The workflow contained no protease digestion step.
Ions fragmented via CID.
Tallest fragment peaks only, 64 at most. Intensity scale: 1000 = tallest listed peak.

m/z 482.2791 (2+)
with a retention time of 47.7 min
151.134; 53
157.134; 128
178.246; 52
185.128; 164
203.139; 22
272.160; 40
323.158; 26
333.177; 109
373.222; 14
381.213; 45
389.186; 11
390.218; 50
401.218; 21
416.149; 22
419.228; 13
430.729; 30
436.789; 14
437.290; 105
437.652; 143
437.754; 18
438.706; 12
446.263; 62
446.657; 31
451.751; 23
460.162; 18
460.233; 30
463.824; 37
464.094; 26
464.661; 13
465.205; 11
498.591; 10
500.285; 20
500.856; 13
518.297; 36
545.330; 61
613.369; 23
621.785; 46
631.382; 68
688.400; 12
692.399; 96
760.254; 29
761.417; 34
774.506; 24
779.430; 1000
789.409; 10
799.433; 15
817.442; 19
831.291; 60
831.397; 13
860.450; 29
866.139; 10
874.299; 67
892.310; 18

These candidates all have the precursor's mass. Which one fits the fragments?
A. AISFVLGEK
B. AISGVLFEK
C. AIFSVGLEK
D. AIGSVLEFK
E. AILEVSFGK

Option A, AISFVLGEK. Counting the matched b and y ions gives 13 for A, 7 for B, 9 for C, 4 for D and 4 for E.

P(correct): 99%
Assigned peaks: {"a2": 157.134, "b2": 185.128, "b3": 272.160, "y3": 333.177, "y7-H2O++": 381.213, "y7++": 390.218, "b4-H2O": 401.218, "b4": 419.228, "y8-H2O++": 437.754, "y4": 446.263, "b5-H2O": 500.285, "b5": 518.297, "y5": 545.330, "b6-H2O": 613.369, "b6": 631.382, "b7": 688.400, "y6": 692.399, "y7-H2O": 761.417, "y7": 779.430, "b8-H2O": 799.433, "b8": 817.442}